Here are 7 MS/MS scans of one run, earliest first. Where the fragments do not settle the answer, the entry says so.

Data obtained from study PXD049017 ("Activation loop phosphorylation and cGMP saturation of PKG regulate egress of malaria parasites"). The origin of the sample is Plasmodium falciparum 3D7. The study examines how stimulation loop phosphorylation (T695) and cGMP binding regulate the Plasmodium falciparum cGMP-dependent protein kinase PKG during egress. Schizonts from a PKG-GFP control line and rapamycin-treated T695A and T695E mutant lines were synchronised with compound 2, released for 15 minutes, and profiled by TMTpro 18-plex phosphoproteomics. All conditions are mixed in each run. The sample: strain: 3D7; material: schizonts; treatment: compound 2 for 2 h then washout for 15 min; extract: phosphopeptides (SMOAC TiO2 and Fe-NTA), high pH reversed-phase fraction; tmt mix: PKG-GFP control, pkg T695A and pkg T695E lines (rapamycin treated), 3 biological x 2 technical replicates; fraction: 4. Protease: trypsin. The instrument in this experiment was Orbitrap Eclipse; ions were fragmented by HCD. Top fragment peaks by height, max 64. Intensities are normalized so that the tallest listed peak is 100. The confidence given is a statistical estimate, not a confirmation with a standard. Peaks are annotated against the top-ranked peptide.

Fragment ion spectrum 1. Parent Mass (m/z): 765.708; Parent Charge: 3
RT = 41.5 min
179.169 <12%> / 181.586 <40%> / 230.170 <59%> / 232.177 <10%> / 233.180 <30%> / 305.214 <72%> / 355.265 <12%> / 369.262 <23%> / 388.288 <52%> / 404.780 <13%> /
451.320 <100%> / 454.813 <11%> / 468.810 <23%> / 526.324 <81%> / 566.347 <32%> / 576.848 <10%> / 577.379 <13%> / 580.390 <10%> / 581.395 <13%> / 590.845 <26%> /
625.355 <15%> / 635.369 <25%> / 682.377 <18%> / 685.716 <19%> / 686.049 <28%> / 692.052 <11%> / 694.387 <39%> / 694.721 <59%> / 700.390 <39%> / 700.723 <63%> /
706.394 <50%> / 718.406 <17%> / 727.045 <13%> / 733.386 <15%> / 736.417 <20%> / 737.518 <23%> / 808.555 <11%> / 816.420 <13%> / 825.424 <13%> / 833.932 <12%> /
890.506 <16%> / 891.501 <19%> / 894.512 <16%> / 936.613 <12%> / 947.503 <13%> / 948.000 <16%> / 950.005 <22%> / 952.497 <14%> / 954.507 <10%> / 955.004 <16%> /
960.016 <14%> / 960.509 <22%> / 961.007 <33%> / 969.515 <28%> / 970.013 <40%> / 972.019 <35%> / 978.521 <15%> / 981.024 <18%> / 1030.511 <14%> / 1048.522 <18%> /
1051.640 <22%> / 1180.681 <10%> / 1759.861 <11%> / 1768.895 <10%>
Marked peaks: 305.214 = tag ion, 369.262 = b1²⁺, 404.780 = b2²⁺, 451.320 = y1, 468.810 = b3²⁺, 526.324 = b4²⁺, 566.347 = y2, 590.845 = b5²⁺, 625.355 = b6-H3PO4²⁺, 635.369 = y3-H3PO4, 682.377 = b7-H3PO4²⁺, 736.417 = y4-H3PO4, 737.518 = b1, 808.555 = b2, 936.613 = b3, 1051.640 = b4, 1180.681 = b5
Proposed sequence: [TMTpro]-K[TMTpro]AQDES[Phospho]NTS[Phospho]DK[TMTpro]
Chance of being right: 0.95
PTMs: a TMTpro tag on the N-terminus, a TMTpro tag on K1, phosphorylation on S6, phosphorylation on S9 and a TMTpro tag on K11

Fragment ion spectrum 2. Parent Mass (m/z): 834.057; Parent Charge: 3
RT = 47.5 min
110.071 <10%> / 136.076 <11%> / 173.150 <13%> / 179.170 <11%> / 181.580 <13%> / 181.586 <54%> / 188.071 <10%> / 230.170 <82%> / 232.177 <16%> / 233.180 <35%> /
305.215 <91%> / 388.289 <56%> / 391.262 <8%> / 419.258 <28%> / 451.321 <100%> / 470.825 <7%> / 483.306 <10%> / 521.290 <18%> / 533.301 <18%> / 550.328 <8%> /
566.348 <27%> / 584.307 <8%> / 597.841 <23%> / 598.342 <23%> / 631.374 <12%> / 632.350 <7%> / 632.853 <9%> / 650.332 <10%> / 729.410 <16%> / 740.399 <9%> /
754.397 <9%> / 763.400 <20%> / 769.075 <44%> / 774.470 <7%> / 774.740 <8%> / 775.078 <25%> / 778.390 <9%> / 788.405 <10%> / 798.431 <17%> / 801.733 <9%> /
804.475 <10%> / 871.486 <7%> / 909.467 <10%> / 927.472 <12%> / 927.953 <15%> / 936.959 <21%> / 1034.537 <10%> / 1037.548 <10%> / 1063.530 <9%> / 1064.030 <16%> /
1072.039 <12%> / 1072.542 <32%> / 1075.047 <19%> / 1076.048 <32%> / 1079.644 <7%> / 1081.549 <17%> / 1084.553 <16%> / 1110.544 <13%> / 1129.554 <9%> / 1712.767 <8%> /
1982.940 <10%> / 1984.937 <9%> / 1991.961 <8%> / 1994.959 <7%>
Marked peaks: 136.076 = immonium Y, 305.215 = tag ion, 391.262 = a1, 419.258 = b1, 451.321 = y1, 483.306 = b3²⁺, 533.301 = b2, 566.348 = y2, 597.841 = b5²⁺, 598.342 = b5²⁺ 13C, 632.350 = b6-H3PO4²⁺, 632.853 = b6-H3PO4²⁺ 13C, 729.410 = y3, 798.431 = y4-H3PO4, 927.472 = y5-H3PO4, 1079.644 = b4
Proposed sequence: [TMTpro]-NNK[TMTpro]NDS[Phospho]NES[Phospho]YDK[TMTpro]
Chance of being right: 0.99
PTMs: a TMTpro tag on the N-terminus, a TMTpro tag on K3, phosphorylation on S6, phosphorylation on S9 and a TMTpro tag on K12

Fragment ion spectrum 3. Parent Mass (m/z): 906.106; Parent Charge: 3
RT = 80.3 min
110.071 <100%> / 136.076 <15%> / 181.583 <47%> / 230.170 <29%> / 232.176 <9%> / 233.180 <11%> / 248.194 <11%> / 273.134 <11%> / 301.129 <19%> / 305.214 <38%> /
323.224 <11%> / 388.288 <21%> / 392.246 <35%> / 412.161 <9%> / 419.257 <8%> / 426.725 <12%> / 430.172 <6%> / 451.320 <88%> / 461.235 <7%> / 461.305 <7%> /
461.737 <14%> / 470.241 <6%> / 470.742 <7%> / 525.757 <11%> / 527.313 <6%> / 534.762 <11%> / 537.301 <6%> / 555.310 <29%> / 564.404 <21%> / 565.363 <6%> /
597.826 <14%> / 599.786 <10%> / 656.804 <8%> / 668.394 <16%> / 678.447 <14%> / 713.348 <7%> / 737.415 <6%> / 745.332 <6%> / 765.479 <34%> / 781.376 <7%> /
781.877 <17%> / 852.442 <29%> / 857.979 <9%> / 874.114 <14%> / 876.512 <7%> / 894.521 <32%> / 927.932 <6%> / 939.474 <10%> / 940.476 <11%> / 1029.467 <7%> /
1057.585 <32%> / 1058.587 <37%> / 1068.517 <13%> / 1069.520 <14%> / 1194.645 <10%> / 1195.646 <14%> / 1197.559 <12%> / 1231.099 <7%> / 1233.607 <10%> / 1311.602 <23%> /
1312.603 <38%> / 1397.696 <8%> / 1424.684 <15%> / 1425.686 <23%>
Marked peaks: 110.071 = immonium H, 136.076 = immonium Y, 273.134 = internal HY-CO, 301.129 = internal HY, 305.214 = tag ion, 392.246 = b1, 412.161 = internal HYE-H2O, 430.172 = internal HYE, 451.320 = y1, 527.313 = a2, 537.301 = b2-H2O, 555.310 = b2, 564.404 = y2, 597.826 = y7²⁺, 668.394 = b3, 678.447 = y3, 737.415 = b4-H3PO4, 765.479 = y4, 781.376 = b11-H3PO4²⁺, 852.442 = b5-H3PO4, 876.512 = y5-H2O, 894.521 = y5, 939.474 = b6-H3PO4, 940.476 = b6-H3PO4 13C, 1057.585 = y6, 1058.587 = y6 13C, 1068.517 = b7-H3PO4, 1069.520 = b7-H3PO4 13C, 1194.645 = y7, 1195.646 = y7 13C, 1197.559 = b8-H3PO4, 1311.602 = b9-H3PO4, 1424.684 = b10-H3PO4, 1425.686 = b10-H3PO4 13C
Proposed sequence: [TMTpro]-SYIS[Phospho]DSEENIHYESNIK[TMTpro]
Chance of being right: 0.95
Other possibilities: [TMTpro]-SYISDS[Phospho]EENIHYESNIK[TMTpro] (0.05)
Positional isomers that this scan does not fully resolve.
PTMs: a TMTpro tag on the N-terminus, phosphorylation on S4 and a TMTpro tag on K17

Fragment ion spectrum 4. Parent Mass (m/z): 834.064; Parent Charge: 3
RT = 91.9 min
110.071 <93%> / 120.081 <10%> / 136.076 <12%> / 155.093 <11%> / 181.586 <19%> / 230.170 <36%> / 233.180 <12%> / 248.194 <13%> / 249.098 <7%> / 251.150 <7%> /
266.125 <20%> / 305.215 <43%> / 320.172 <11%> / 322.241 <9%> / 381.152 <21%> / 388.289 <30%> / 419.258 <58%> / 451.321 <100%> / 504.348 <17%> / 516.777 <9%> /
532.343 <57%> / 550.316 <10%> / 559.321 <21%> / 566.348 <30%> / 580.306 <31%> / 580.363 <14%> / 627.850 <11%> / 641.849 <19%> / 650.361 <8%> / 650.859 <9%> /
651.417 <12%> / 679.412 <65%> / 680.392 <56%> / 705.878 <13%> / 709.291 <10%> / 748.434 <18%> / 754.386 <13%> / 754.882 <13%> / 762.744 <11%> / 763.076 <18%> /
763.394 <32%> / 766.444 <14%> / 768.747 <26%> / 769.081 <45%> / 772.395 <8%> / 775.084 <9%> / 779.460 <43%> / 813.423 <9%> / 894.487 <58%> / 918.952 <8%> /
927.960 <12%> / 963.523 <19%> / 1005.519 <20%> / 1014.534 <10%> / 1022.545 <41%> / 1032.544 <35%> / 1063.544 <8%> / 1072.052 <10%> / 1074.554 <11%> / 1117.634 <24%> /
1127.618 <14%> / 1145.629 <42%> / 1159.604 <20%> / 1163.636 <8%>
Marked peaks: 110.071 = immonium H, 120.081 = immonium F, 251.150 = internal IH, 266.125 = internal HQ, 305.215 = tag ion, 381.152 = internal HQD, 419.258 = b1, 451.321 = y1, 504.348 = a2, 532.343 = b2, 566.348 = y2, 580.306 = y7²⁺, 651.417 = a3, 679.412 = b3, 680.392 = y3, 748.434 = b4-H2O, 766.444 = b4, 779.460 = y4, 894.487 = y5, 963.523 = b6-H3PO4, 1005.519 = y6-NH3, 1022.545 = y6, 1159.604 = y7
Proposed sequence: [TMTpro]-NLFSS[Phospho]QS[Phospho]IHQDVNDK[TMTpro]
Chance of being right: 0.90
Other possibilities: [TMTpro]-NLFS[Phospho]SQS[Phospho]IHQDVNDK[TMTpro] (0.05)
Positional isomers that this scan does not fully resolve.
PTMs: a TMTpro tag on the N-terminus, phosphorylation on S5, phosphorylation on S7 and a TMTpro tag on K15

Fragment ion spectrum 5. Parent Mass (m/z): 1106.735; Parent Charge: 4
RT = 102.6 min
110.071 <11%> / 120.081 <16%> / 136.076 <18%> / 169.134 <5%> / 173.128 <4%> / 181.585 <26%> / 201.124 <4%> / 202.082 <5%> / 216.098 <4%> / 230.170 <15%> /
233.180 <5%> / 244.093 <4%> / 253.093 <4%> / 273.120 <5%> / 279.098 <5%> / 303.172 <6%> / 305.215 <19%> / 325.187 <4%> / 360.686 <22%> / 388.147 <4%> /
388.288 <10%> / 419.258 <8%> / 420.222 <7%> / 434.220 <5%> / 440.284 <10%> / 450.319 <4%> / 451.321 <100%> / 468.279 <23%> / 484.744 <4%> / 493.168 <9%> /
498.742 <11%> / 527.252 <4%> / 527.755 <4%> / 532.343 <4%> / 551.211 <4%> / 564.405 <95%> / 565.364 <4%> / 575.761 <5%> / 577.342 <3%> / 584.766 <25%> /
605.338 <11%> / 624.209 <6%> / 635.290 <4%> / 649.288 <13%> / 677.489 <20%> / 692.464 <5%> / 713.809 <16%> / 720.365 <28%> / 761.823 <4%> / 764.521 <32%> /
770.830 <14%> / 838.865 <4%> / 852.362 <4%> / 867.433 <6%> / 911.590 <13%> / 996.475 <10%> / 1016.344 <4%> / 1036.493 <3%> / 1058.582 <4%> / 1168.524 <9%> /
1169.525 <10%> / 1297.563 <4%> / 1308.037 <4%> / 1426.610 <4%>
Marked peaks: 110.071 = immonium H, 120.081 = immonium F, 136.076 = immonium Y, 173.128 = internal SI-CO, 201.124 = internal SI, 202.082 = internal NS, 216.098 = internal NT, 244.093 = internal EN, 253.093 = internal HD, 279.098 = internal YD, 303.172 = b2²⁺, 305.215 = tag ion, 360.686 = b3²⁺, 434.220 = b4²⁺, 440.284 = a1, 451.321 = y1, 468.279 = b1, 498.742 = b5²⁺, 527.252 = b6²⁺, 527.755 = b6²⁺ 13C, 564.405 = y2, 575.761 = b7-H2O²⁺, 577.342 = a2, 584.766 = b7²⁺, 605.338 = b2, 649.288 = b8²⁺, 677.489 = y3, 713.809 = b9²⁺, 720.365 = b3, 761.823 = b10-H2O²⁺, 764.521 = y4, 770.830 = b10²⁺, 852.362 = b11²⁺, 867.433 = b4, 911.590 = y5, 996.475 = b5, 1168.524 = b7, 1169.525 = b7 13C, 1297.563 = b8, 1426.610 = b9
Proposed sequence: [TMTpro]-YHDFEGDEENYNTSERDENSM[Oxidation]YDS[Phospho]NAFSIIK[TMTpro]
Chance of being right: 0.30
Other possibilities: [TMTpro]-YHDFEGDEENYNTSERDENS[Phospho]M[Oxidation]YDSNAFSIIK[TMTpro] (0.30); [TMTpro]-YHDFEGDEENYNTS[Phospho]ERDENSM[Oxidation]YDSNAFSIIK[TMTpro] (0.25); [TMTpro]-YHDFEGDEENYNT[Phospho]SERDENSM[Oxidation]YDSNAFSIIK[TMTpro] (0.10)
Positional isomers that this scan does not fully resolve.

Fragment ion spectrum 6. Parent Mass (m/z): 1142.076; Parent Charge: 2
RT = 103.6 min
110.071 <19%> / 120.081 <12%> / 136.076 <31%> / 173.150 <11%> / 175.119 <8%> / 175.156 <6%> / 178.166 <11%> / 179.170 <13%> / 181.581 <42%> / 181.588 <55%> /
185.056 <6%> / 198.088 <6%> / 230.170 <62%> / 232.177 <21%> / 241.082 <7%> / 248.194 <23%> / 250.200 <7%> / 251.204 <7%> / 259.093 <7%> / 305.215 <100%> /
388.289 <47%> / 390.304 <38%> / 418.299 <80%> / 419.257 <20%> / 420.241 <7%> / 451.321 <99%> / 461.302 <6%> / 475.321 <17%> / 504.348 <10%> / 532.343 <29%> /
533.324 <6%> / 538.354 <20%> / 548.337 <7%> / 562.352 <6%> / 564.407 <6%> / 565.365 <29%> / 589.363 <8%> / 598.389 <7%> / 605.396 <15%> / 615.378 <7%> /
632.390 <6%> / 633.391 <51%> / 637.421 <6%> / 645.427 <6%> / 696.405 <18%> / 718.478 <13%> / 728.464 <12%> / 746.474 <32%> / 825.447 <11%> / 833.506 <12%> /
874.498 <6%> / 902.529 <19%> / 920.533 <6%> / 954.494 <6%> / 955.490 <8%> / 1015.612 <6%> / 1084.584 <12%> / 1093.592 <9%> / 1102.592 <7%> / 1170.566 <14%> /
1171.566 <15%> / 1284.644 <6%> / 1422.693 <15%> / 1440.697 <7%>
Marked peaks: 241.082 = internal EE-H2O, 259.093 = internal EE, 305.215 = tag ion, 390.304 = a1, 418.299 = b1, 451.321 = y1, 475.321 = b2, 504.348 = a3, 532.343 = b3, 548.337 = y2-NH3, 565.365 = y2, 605.396 = a4, 615.378 = b4-H2O, 633.391 = b4, 696.405 = y3, 718.478 = a5, 728.464 = b5-H2O, 746.474 = b5, 825.447 = y4, 833.506 = b6, 902.529 = b7-H3PO4, 954.494 = y5, 1015.612 = b8-H3PO4, 1170.566 = y7, 1171.566 = y7 13C, 1440.697 = b11-H2O
Proposed sequence: [TMTpro]-LGGTISS[Phospho]ISEEEMNK[TMTpro]
Chance of being right: 0.90
Other possibilities: [TMTpro]-LGGTIS[Phospho]SISEEEMNK[TMTpro] (0.05)
Positional isomers that this scan does not fully resolve.
PTMs: a TMTpro tag on the N-terminus, phosphorylation on S7 and a TMTpro tag on K15

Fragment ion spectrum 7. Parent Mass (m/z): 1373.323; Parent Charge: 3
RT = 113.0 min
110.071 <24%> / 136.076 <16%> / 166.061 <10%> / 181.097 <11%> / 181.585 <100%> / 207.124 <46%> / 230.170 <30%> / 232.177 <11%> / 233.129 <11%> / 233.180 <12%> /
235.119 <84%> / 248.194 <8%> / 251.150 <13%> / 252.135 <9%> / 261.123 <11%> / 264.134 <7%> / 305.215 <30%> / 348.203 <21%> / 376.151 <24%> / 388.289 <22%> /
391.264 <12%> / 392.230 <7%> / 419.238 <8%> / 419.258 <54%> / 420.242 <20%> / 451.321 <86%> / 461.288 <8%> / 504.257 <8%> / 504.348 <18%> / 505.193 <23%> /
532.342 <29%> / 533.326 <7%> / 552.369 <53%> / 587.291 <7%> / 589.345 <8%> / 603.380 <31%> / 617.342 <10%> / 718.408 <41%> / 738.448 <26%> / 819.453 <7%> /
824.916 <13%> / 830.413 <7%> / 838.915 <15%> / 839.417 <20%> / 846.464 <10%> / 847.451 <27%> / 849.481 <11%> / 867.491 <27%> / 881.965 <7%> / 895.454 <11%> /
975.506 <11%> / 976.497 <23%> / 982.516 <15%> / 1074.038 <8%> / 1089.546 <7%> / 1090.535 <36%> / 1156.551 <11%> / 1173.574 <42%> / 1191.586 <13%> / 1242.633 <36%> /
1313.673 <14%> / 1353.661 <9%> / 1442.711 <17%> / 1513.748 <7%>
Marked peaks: 110.071 = immonium H, 136.076 = immonium Y, 305.215 = tag ion, 348.203 = internal PHL, 376.151 = internal PYD, 391.264 = a1, 419.238 = internal APHL, 419.258 = b1, 451.321 = y1, 461.288 = internal PHLI, 504.257 = internal PTAPH, 504.348 = a2, 505.193 = internal PYDE, 532.342 = b2, 552.369 = y2, 603.380 = b3, 617.342 = internal PTAPHL, 738.448 = y3, 846.464 = b5, 849.481 = y4-H2O, 867.491 = y4, 975.506 = b6, 982.516 = y5, 1089.546 = b7, 1242.633 = y7, 1313.673 = y8, 1442.711 = y9, 1513.748 = y10
Proposed sequence: [TMTpro]-NLANEENT[Phospho]PTAPHLIENQYAAEAPYDEWTK[TMTpro]
Chance of being right: 0.65
Other possibilities: [TMTpro]-NLANEENTPT[Phospho]APHLIENQYAAEAPYDEWTK[TMTpro] (0.25)
Positional isomers that this scan does not fully resolve.